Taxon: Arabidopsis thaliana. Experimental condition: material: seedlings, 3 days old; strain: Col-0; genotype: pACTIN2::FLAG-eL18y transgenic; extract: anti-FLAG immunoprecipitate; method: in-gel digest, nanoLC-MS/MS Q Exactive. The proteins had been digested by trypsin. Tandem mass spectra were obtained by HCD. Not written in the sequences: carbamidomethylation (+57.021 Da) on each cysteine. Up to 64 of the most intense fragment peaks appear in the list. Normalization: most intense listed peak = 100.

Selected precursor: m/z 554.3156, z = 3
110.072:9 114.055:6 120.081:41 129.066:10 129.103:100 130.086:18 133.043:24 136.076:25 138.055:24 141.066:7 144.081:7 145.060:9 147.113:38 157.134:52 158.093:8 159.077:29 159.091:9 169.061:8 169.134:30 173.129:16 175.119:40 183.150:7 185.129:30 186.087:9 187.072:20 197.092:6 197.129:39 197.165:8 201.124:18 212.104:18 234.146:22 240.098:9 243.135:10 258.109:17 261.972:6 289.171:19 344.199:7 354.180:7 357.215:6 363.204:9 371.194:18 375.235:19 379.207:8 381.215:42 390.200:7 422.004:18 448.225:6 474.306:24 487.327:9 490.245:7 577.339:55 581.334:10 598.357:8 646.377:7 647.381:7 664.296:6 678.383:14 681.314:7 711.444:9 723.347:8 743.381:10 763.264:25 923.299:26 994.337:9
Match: KVLEQLSGQTPVFSK
Posterior probability: 99%
Modifications: none
Monoisotopic mass: 1659.9196 Da
Mass error: +3.2 ppm
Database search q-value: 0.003
Termini: one end was not made by the enzyme
Order not shown by the fragments: K1-Q5, S7-Q9, P11-V12
Labelled peaks:
* 120.081 = imm. F
* 129.103 = y(1)-H2O
* 130.086 = y(1)-NH3
* 147.113 = y(1)
* 234.146 = y(2)
* 289.171 = y(5)^2
* 344.199 = internal PVF
* 363.204 = y(3)-H2O
* 371.194 = internal LEQ
* 381.215 = y(3)
* 577.339 = y(5)
* 581.334 = b(5)-NH3
* 598.357 = b(5)
* 678.383 = y(6)
* 711.444 = b(6)